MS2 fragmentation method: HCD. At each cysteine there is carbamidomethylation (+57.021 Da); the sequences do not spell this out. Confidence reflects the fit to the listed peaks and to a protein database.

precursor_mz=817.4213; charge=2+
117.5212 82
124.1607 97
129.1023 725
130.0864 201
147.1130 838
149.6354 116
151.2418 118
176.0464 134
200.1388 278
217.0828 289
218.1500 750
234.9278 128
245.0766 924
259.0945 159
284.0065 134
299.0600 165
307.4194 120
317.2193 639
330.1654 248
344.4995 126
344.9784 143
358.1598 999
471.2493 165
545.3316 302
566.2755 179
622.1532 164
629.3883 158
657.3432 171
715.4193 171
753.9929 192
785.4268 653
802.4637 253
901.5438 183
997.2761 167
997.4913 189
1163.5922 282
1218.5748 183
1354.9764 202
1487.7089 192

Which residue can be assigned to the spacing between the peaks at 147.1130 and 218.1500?
They sit 71.0370 apart, and that matches alanine (A) (residue mass 71.0371).

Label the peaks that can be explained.
y1 +K 147.11, y2 +A 218.15, y3 +V 317.22, y5 +EV 545.33, y7 +KE 802.46, y8 +V 901.54, y10 +DM[+15.9949] 1163.59, b2 +DE 245.08, b3 +I 358.16, b4 +I 471.25, b10 1218.57, b13 +VVA 1487.71, y1-18 129.10, y1-17 130.09, y2-18 200.14, y6-17 657.34, y7-17 785.43, a2 217.08, a3 330.17, EE internal 259.09

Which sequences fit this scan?
DEIIDM[+15.9949]VKEEVVAK (99%)

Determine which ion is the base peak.
m/z 358.1598 is assigned as b3, that is, the first 3 residues (DEI), charge 1+.

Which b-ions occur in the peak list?
b2, b3, b4, b10 and b13.

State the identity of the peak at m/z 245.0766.
The peak at m/z 245.0766 is b2: the first 2 residues (DE), charge 1+.

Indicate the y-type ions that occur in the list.
y1, y2, y3, y5, y7, y8 and y10.